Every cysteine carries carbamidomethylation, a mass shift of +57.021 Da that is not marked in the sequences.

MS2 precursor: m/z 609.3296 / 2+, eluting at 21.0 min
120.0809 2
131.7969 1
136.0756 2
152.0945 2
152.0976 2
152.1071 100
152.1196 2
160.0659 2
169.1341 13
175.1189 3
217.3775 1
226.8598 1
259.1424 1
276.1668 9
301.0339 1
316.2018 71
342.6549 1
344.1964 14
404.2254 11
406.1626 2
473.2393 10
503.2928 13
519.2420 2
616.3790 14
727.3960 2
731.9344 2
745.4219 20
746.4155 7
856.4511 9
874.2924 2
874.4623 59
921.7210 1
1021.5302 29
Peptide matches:
- K(+68.03)FEELVQTR, high
Formula: C55H88N14O17; Precursor mass error: -0.4 ppm; Share of listed intensity explained: 68%; Bond coverage: 8 of 8; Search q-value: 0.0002; Residues whose order the peaks leave open: none
Fragment assignments:
120.0809 2 imm(F)
131.7969 1 ?
136.0756 2 ?
152.0945 2 ?
152.0976 2 ?
152.1071 100 ?
152.1196 2 ?
160.0659 2 ?
169.1341 13 a1
175.1189 3 y1
217.3775 1 ?
226.8598 1 ?
259.1424 1 y2-NH3
276.1668 9 y2
301.0339 1 ?
316.2018 71 a2
342.6549 1 ?
344.1964 14 b2
404.2254 11 y3
406.1626 2 int(FEE)
473.2393 10 b3
503.2928 13 y4
519.2420 2 int(FEEL)
616.3790 14 y5
727.3960 2 ?
731.9344 2 ?
745.4219 20 y6
746.4155 7 ?
856.4511 9 y7-H2O
874.2924 2 ?
874.4623 59 y7
921.7210 1 ?
1021.5302 29 y8

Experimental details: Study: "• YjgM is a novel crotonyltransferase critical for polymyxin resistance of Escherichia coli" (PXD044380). Sample organism: Escherichia coli. The proteins had been digested by trypsin. The measurements used Q Exactive as the mass spectrometer and HCD for fragmentation.